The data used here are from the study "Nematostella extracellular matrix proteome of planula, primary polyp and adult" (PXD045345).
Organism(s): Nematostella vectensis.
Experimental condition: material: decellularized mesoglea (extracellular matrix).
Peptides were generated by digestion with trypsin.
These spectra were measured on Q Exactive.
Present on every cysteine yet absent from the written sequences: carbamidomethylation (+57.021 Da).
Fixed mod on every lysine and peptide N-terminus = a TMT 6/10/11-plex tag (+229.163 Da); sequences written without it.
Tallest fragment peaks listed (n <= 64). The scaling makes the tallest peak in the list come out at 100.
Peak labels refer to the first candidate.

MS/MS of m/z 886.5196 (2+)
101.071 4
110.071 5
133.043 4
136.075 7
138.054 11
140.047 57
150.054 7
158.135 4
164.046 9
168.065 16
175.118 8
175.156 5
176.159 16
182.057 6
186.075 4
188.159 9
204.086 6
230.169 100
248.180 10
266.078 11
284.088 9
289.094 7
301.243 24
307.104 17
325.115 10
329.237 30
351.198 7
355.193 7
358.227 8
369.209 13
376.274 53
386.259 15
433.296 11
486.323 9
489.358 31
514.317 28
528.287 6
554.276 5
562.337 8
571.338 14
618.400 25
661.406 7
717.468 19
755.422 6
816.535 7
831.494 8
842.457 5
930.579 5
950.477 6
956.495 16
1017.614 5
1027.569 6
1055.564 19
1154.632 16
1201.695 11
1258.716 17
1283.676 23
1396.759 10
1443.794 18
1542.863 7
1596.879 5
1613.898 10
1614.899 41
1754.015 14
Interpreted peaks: 376.274: y1, 489.358: y2, 618.400: y3, 717.468: y4, 816.535: y5, 930.579: y6, 1017.614: y7, 1201.695: y9, 1258.716: y10, 1443.794: y12, 329.237: b1, 386.259: b2, 514.317: b3, 571.338: b4, 755.422: b6, 842.457: b7, 956.495: b8, 1055.564: b9, 1154.632: b10, 1283.676: b11, 1396.759: b12, 301.243: a1, 486.323: a3, 1027.569: a9, 101.071: Q immonium, 230.169: cleaved tag
Top hit: VGQGPSSNVVEIK (0.99)
Calculated mass: 1771.0245 Da; Precursor error: +0.1 ppm; Share of listed intensity explained: 56%; Backbone bonds with an ion: 11 of 12; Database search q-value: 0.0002; Protein match: Uncharacterized protein (NEMVEDRAFT_v1g202038, A7RTS7); Observed mass: 1771.025 Da; Residues whose order the peaks leave open: P5-S6